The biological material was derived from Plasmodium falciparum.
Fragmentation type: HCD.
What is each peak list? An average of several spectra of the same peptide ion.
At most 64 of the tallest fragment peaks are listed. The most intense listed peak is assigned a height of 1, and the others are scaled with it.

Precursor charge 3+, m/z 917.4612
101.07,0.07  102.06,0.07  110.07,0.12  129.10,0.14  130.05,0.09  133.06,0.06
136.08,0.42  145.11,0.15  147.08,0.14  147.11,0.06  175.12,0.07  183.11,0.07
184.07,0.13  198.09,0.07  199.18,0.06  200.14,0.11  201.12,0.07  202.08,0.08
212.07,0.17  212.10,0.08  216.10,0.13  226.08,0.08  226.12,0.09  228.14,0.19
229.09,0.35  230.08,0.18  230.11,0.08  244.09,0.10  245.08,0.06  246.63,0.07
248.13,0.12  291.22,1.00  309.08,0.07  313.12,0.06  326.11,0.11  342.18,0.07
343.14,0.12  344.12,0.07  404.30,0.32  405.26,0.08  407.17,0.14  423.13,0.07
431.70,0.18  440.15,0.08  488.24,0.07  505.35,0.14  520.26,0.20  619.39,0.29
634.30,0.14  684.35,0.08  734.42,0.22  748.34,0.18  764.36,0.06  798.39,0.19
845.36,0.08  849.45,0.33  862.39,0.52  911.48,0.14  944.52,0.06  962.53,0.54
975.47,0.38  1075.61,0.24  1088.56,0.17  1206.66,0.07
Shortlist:
* [+144.1021]-M[+15.9949]DINNNILNNNNMILDDNTIK[+144.1021] (confident)
Mods: an iTRAQ 4-plex tag on the N-terminus, oxidation on M1 and an iTRAQ 4-plex tag on K21
Elemental formula: C108[13C]6H192N32[15N]2O40S2
Order not fixed by the main ion series: M1-D2
Interpreted peaks: 145.11: tag ion, 198.09: NT-18 internal, 200.14: IN-28 internal, 202.08: DN-28 internal, 216.10: NT internal, 228.14: IN internal, 229.09: NN internal, 230.08: DN internal, 291.22: y(1), 342.18: INN internal, 343.14: NNN internal, 404.30: y(2), 407.17: b(2), 505.35: y(3), 520.26: b(3), 619.39: y(4), 634.30: b(4), 684.35: b(5)-64, 734.42: y(5), 748.34: b(5), 798.39: b(6)-64, 845.36: b(6)-17, 849.45: y(6), 862.39: b(6), 911.48: b(7)-64, 944.52: y(7)-18, 962.53: y(7), 975.47: b(7), 1075.61: y(8), 1088.56: b(8), 1206.66: y(9)